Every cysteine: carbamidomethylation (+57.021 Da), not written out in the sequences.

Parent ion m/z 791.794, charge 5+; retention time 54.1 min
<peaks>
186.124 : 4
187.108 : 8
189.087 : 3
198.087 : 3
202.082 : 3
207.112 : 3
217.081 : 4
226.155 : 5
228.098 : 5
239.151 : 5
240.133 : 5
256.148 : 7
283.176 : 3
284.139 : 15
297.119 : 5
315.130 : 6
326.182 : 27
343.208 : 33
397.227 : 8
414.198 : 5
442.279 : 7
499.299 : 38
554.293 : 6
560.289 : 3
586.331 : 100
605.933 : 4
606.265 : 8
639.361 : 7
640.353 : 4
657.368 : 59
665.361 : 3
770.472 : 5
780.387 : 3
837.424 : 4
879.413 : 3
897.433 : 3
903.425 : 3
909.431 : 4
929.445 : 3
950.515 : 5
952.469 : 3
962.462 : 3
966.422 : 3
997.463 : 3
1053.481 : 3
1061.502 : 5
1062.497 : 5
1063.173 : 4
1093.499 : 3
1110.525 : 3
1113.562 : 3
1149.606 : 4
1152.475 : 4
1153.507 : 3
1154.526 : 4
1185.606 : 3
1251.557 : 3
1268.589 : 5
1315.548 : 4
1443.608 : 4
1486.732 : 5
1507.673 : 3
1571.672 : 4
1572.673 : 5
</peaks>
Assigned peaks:
m/z 187.108: SV internal
m/z 189.087: TS internal
m/z 202.082: SN internal
m/z 226.155: KP internal
m/z 228.098: b_3-H2O
m/z 283.176: KPG internal
m/z 284.139: PW internal
m/z 315.130: b_4-H2O
m/z 326.182: y_3-NH3
m/z 343.208: y_3
m/z 414.198: b_5-H2O
m/z 442.279: y_4
m/z 499.299: y_5
m/z 554.293: PGSSPK internal
m/z 560.289: PWIY internal
m/z 586.331: y_6
m/z 606.265: WYQQ internal
m/z 639.361: y_7-H2O
m/z 657.368: y_7
m/z 1062.497: b_28 3+
m/z 1152.475: b_10
m/z 1268.589: b_22 2+
m/z 1315.548: b_11
m/z 1443.608: b_12
m/z 1571.672: b_13
m/z 1572.673: b_13 isotope
Proposed sequence: ASSSVSYM[Oxidation]HWYQQKPGSSPKPWIYATSNLASGVPAR (90%)
Molecular formula: C178H264N48O53S
Calculated mass: 3953.9159 Da
Intensity explained: 72%
Bonds covered: 11 of 35
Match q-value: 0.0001

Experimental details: Enzyme used for proteolysis: trypsin. The instrument was Q Exactive, and the fragmentation method was HCD.